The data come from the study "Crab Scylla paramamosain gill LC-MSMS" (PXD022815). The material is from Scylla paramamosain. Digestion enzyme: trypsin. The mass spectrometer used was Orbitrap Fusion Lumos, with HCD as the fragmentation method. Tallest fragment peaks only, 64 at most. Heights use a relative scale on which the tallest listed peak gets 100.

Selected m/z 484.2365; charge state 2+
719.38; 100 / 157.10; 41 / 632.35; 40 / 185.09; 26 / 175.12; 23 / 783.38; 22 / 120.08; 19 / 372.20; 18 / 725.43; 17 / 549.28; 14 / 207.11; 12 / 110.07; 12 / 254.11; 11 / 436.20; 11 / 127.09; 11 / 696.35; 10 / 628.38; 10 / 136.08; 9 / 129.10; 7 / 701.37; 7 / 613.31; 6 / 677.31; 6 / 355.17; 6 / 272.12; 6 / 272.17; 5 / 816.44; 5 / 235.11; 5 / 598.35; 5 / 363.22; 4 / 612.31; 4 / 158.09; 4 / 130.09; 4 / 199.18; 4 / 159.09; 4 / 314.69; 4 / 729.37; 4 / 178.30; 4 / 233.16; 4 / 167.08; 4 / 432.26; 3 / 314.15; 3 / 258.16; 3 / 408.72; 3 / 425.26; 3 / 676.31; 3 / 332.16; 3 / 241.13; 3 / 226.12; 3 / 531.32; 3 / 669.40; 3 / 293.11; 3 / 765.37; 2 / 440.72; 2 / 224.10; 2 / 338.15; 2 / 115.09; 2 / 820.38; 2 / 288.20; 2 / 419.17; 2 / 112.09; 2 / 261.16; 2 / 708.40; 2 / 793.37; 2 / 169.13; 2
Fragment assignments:
y1 +R	175.12
y3 +NM[Oxidation]	436.20
y4 +I	549.28
y5 +F	696.35
y6 +S	783.38
y7++ +P	440.72
b2 +SP	185.09
b3 +S	272.12
y1-NH3	158.09
y2-CH4SO	258.16
y3-CH4SO	372.20
y3-NH3	419.17
y5-CH4SO	632.35
y6-CH4SO	719.38
y6-H2O	765.37
y7-CH4SO	816.44
y7-CH4SO++	408.72
b2-H2O	167.08
b3-H2O	254.11
a2	157.10
internal PSF-H2O	314.15
internal PSF	332.16
Imm-R-NH3	112.09
Imm-F	120.08
Interpretation: SPSFINM[Oxidation]R (99%)
Theoretical neutral mass: 966.4593 Da | Intensity explained: 66% | Order not fixed by the main ion series: N6-M7